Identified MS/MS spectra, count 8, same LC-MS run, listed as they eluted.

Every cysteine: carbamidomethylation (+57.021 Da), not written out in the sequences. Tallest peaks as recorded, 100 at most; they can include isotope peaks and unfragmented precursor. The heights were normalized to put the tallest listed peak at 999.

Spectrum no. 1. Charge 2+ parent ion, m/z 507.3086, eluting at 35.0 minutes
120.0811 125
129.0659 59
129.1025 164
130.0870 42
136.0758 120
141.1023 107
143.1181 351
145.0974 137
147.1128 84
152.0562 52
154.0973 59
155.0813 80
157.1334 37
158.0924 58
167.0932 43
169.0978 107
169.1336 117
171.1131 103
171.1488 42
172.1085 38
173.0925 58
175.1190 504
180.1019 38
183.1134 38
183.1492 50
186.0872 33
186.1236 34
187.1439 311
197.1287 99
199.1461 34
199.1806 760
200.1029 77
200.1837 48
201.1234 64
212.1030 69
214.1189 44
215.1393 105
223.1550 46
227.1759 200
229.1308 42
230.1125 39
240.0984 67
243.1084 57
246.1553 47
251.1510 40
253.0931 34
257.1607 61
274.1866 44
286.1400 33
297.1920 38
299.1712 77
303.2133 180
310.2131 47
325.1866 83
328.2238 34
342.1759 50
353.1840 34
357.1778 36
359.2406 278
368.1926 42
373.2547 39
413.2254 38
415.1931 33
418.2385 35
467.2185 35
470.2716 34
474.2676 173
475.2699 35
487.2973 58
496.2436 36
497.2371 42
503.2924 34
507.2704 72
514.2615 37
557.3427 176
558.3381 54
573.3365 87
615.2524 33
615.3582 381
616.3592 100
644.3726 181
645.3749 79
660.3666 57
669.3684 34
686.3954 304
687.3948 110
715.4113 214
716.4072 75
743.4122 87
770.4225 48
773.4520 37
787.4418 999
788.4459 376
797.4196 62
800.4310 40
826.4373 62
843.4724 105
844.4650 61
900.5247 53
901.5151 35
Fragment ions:
175.1190 y1
274.1866 y2
373.2547 y3
487.2973 y4
558.3381 y5
615.3582 y6
686.3954 y7
787.4418 y8
900.5247 y9
227.1759 b2
328.2238 b3
158.0924 y1-NH3
257.1607 y2-NH3
470.2716 y4-NH3
669.3684 y7-NH3
770.4225 y8-NH3
310.2131 b3-H2O
199.1806 a2
200.1029 AGA internal
212.1030 TAG-H2O internal
230.1125 TAG internal
243.1084 GAN internal
342.1759 GANV internal
200.1837 a2 iso1
616.3592 y6 iso1
687.3948 y7 iso1
788.4459 y8 iso1
Assignment: IITAGANVVR
Reliability: near certain, 99%
Elemental formula: C44H80N14O13
Calculated mass: 1012.6029 Da
Explained intensity: 44%
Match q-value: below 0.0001
From protein: Pyruvate kinase (pykA, B4EVU2)

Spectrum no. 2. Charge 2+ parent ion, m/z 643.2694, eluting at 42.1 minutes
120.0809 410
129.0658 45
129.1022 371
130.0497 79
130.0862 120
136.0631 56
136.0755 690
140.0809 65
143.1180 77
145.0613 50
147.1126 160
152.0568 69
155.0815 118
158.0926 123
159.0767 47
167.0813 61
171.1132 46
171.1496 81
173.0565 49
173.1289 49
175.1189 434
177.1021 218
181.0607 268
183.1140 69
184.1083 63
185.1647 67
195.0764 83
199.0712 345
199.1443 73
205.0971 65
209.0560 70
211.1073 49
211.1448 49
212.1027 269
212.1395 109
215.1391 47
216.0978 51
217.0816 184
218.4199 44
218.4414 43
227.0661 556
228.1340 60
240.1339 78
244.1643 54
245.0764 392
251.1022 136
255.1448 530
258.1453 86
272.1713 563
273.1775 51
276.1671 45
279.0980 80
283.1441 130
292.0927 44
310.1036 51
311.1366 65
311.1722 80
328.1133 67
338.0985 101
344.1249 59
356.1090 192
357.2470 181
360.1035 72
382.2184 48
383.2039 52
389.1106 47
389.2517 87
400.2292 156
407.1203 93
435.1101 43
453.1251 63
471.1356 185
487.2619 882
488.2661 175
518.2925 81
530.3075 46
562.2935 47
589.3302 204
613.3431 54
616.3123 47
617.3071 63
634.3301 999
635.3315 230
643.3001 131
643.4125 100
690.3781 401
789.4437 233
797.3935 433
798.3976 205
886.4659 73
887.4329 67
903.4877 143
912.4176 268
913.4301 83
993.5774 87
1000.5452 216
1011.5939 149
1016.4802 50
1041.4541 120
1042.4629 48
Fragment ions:
175.1189 y1
272.1713 y2
400.2292 y3
487.2619 y4
634.3301 y5
797.3935 y6
912.4176 y7
1041.4541 y8
245.0764 b2
158.0926 y1-NH3
255.1448 y2-NH3
382.2184 y3-H2O
383.2039 y3-NH3
617.3071 y5-NH3
227.0661 b2-H2O
356.1090 b3-H2O
471.1356 b4-H2O
217.0816 a2
216.0978 SQ internal
251.1022 DY-CO internal
279.0980 DY internal
283.1441 YF-CO internal
311.1366 YF internal
360.1035 DED internal
120.0809 imm F
136.0755 imm Y
273.1775 y2 iso1
488.2661 y4 iso1
635.3315 y5 iso1
798.3976 y6 iso1
1042.4629 y8 iso1
Assignment: EDEDYFSQPR
Reliability: near certain, 99%
Elemental formula: C55H76N14O22
Calculated mass: 1284.5259 Da
Explained intensity: 55%
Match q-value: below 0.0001
Probable co-eluting peptide: DGNPNVTAEITR (2+), giving b2 173.0565, y2 276.1671, y3 389.2517, y4 518.2925, y5 589.3302, y6 690.3781, y7 789.4437, y8 903.4877, y9 1000.5452

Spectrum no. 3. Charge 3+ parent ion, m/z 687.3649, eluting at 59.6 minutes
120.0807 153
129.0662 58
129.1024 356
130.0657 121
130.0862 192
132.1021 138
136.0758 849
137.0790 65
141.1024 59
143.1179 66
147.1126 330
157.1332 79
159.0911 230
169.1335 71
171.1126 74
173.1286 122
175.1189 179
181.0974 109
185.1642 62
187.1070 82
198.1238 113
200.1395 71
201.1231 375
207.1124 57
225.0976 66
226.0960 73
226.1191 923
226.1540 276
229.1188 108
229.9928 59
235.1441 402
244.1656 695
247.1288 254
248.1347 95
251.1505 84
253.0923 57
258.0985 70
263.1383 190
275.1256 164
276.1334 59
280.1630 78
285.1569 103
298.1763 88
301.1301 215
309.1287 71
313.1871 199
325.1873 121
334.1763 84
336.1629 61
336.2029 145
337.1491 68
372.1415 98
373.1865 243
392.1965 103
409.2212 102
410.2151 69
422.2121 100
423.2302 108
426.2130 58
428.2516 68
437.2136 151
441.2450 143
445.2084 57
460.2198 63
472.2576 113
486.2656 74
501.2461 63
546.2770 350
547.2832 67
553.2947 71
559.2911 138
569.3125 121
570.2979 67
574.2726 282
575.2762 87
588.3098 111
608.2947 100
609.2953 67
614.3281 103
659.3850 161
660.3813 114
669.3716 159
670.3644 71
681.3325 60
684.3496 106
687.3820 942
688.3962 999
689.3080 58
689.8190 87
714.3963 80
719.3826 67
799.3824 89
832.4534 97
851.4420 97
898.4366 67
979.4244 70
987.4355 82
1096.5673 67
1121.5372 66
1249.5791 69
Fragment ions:
147.1126 y1
244.1656 y2
714.3963 y6
437.2136 b4
574.2726 b5
336.1629 b6^2
799.3824 b7
129.1024 y1-H2O
130.0862 y1-NH3
226.1540 y2-H2O
207.1124 y3-NH3^2
157.1332 a2
409.2212 a4
546.2770 a5
159.0911 imm W
547.2832 a5 iso1
575.2762 b5 iso1
Assignment: LADHHPQPSLLHGNLWPK
Reliability: near certain, 99%
Elemental formula: C95H142N28O24
Calculated mass: 2059.0752 Da
Explained intensity: 22%
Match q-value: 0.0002
From protein: Kinase (PMI1023, B4ETJ5)

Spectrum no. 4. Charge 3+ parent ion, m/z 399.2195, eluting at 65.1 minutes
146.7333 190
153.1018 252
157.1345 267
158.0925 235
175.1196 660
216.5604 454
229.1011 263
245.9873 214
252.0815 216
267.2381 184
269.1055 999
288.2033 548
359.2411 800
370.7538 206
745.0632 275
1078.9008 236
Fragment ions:
175.1196 y1
288.2033 y2
359.2411 y3
269.1055 b2
158.0925 y1-NH3
229.1011 PM internal
Assignment: MHPMLNIAIR
Reliability: very likely, 90%
Elemental formula: C52H90N16O12S2
Calculated mass: 1194.6366 Da
Explained intensity: 58%
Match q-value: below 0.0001
From protein: Inositol-1-monophosphatase (suhB, B4EZV1)

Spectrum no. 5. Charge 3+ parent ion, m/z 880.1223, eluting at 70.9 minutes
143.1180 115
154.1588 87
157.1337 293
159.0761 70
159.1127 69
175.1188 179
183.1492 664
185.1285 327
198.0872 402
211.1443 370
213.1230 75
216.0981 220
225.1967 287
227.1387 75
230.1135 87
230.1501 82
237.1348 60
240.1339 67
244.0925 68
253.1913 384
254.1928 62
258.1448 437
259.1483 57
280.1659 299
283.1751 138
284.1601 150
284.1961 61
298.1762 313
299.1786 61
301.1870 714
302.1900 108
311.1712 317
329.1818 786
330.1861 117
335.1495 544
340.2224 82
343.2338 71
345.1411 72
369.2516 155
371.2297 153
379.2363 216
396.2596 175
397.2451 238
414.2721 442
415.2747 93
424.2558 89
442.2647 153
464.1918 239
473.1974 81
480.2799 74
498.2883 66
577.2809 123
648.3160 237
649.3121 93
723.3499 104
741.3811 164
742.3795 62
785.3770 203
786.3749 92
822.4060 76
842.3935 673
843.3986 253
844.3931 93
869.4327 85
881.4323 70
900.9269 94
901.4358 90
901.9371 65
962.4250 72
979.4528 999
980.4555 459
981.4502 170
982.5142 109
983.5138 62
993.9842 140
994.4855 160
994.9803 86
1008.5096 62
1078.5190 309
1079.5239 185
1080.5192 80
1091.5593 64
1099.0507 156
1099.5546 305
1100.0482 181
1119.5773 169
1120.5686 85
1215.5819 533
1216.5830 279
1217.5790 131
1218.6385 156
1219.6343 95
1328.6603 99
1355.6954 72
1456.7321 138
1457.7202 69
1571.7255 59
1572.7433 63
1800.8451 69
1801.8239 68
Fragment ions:
175.1188 y1
335.1495 y2
464.1918 y3
577.2809 y4
648.3160 y5
785.3770 y6
842.3935 y7
979.4528 y8
1078.5190 y9
1215.5819 y10
1328.6603 y11
1456.7321 y12
1571.7255 y13
1800.8451 y15
900.9269 y15^2
993.9842 y17^2
1099.0507 y19^2
185.1285 b2
329.1818 b4
442.2647 b5
962.4250 y8-NH3
311.1712 b4-H2O
424.2558 b5-H2O
157.1337 a2
301.1870 a4
414.2721 a5
159.0761 AS internal
183.1492 LP-CO internal
198.0872 ASG-H2O internal
211.1443 LP internal
216.0981 ASG internal
230.1135 TQ internal
237.1348 HV internal
240.1339 SGL-H2O internal
244.0925 QD internal
258.1448 SGL internal
280.1659 PLS-H2O internal
298.1762 PLS internal
345.1411 TQD internal
397.2451 PLSV internal
473.1974 TQDQ internal
498.2883 PLSVT internal
259.1483 SGL internal iso1
299.1786 PLS internal iso1
302.1900 a4 iso1
330.1861 b4 iso1
415.2747 a5 iso1
786.3749 y6 iso1
843.3986 y7 iso1
901.4358 y15^2 iso1
901.9371 y15^2 iso2
980.4555 y8 iso1
981.4502 y8 iso2
994.4855 y17^2 iso1
994.9803 y17^2 iso2
1079.5239 y9 iso1
1080.5192 y9 iso2
1099.5546 y19^2 iso1
1100.0482 y19^2 iso2
1216.5830 y10 iso1
1217.5790 y10 iso2
Assignment: IASGLPLSVTQDQIHVHGHAIECR
Reliability: near certain, 99%
Elemental formula: C113H184N36O35S
Calculated mass: 2637.3446 Da
Explained intensity: 77%
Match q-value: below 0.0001
From protein: Biotin carboxylase (accC, B4EX26)

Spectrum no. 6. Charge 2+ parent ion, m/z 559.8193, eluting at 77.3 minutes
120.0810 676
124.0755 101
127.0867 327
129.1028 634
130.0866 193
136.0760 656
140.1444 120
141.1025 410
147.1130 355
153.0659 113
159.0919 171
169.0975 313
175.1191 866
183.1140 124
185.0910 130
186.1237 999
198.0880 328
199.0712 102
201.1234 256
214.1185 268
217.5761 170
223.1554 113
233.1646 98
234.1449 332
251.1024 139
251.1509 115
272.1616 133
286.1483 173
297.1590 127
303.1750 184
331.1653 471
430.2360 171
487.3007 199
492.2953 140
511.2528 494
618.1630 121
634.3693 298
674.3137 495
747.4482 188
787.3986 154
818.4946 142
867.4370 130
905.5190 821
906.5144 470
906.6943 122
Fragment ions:
175.1191 y1
303.1750 y2
487.3007 y4
634.3693 y5
747.4482 y6
818.4946 y7
905.5190 y8
214.1185 b2
286.1483 y2-NH3
186.1237 a2
272.1616 SAL internal
120.0810 imm F
906.5144 y8 iso1
Assignment: NVSALFLAQR
Reliability: near certain, 99%
Elemental formula: C50H83N15O14
Calculated mass: 1117.6244 Da
Explained intensity: 41%
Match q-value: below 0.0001
From protein: ADP compounds hydrolase (nudE, B4F029)

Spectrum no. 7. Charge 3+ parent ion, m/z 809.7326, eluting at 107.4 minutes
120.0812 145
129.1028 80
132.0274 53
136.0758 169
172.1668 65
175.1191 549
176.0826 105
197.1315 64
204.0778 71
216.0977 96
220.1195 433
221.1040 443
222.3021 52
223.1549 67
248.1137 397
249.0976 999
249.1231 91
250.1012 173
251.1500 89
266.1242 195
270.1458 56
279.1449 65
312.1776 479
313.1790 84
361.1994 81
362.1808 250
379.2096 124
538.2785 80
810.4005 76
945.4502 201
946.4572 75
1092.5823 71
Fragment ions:
175.1191 y1
312.1776 y2
538.2785 y4
945.4502 y7
266.1242 b2
379.2096 b3
248.1137 b2-H2O
249.0976 b2-NH3
361.1994 b3-H2O
362.1808 b3-NH3
223.1549 HL-CO internal
251.1500 HL internal
120.0812 imm F
136.0758 imm Y
250.1012 b2-NH3 iso1
313.1790 y2 iso1
946.4572 y7 iso1
Assignment: QHLFSIDDEQLRPYFPEHR
Reliability: very likely, 90%
Elemental formula: C110H159N31O32
Calculated mass: 2426.1767 Da
Explained intensity: 70%
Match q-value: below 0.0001
From protein: oligopeptidase A (prlC, B4F015)

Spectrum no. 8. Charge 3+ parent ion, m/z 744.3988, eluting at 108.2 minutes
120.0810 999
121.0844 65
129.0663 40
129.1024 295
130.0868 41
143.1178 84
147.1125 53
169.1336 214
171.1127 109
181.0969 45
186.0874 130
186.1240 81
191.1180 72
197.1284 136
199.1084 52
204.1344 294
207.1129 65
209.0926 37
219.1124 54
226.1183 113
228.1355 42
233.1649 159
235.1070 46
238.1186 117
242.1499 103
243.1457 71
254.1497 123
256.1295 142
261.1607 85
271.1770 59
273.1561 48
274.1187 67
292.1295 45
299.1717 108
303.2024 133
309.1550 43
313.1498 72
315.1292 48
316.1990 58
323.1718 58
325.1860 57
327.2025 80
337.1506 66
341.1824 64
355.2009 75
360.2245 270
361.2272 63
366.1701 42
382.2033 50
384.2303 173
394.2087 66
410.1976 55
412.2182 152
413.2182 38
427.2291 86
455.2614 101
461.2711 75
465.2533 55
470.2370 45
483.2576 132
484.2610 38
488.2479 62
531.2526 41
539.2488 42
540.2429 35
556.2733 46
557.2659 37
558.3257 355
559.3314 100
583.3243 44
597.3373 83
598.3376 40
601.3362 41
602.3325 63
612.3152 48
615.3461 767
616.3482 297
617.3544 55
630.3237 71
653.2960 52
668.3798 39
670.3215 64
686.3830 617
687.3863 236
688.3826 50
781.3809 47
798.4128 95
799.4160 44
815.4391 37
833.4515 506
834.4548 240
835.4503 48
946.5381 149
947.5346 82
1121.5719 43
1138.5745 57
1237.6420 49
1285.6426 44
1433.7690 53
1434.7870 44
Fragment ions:
147.1125 y1
204.1344 y2
303.2024 y3
360.2245 y4
461.2711 y5
558.3257 y6
615.3461 y7
686.3830 y8
833.4515 y9
946.5381 y10
1433.7690 y15
129.0663 b2
242.1499 b3
299.1717 b4
427.2291 b5
556.2733 b6
670.3215 b7
798.4128 b8
1138.5745 b12
1285.6426 b13
129.1024 y1-H2O
130.0868 y1-NH3
186.1240 y2-H2O
597.3373 y7-H2O
668.3798 y8-H2O
815.4391 y9-H2O
465.2533 y10-NH3^2
539.2488 b6-NH3
653.2960 b7-NH3
781.3809 b8-NH3
271.1770 a4
143.1178 GL-CO internal
169.1336 PV-CO internal
171.1127 GL internal
181.0969 PT-H2O internal
186.0874 GQ internal
191.1180 FA-CO internal
197.1284 PV internal
199.1084 PT internal
207.1129 SF-CO internal
219.1124 FA internal
226.1183 AGP internal
228.1355 GLG internal
233.1649 FL-CO internal
235.1070 SF internal
238.1186 GPT-H2O internal
243.1457 NK internal
254.1497 PVG internal
256.1295 GPT internal
261.1607 FL internal
274.1187 GSF-H2O internal
292.1295 GSF internal
313.1498 GPTG internal
315.1292 GQE internal
341.1824 PVGS internal
412.2182 PTGVG internal
488.2479 PVGSF internal
601.3362 PVGSFL internal
120.0810 imm F
121.0844 imm F iso1
361.2272 y4 iso1
413.2182 PTGVG internal iso1
559.3314 y6 iso1
598.3376 y7-H2O iso1
616.3482 y7 iso1
617.3544 y7 iso2
687.3863 y8 iso1
799.4160 b8 iso1
834.4548 y9 iso1
947.5346 y10 iso1
Assignment: AGLGQENKPVGSFLFAGPTGVGK
Reliability: near certain, 99%
Elemental formula: C101H159N27O30
Calculated mass: 2230.1746 Da
Explained intensity: 84%
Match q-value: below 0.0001
From protein: ATP-dependent Clp protease ATP-binding subunit (clpA, B4EV83)

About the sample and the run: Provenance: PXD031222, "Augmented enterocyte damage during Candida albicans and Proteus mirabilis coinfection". Organisms in this study: Candida albicans and Proteus mirabilis HI4320. The study asks why coinfection of enterocytes with Candida albicans and Proteus mirabilis causes more host cell damage than either microbe alone. For proteomics, P. mirabilis was grown in plain cell culture medium (KBM) or in Candida-conditioned KBM (CCM) for 5 h. Bacterial pellets (proteome) and supernatants (secretome) were analysed to compare hemolysin HpmA abundance. The sample: strain: HI4320; medium: KBM cell culture medium; treatment: none (unconditioned medium); time: 5 h. Cleavage enzyme: trypsin. Spectra were acquired on Q Exactive HF.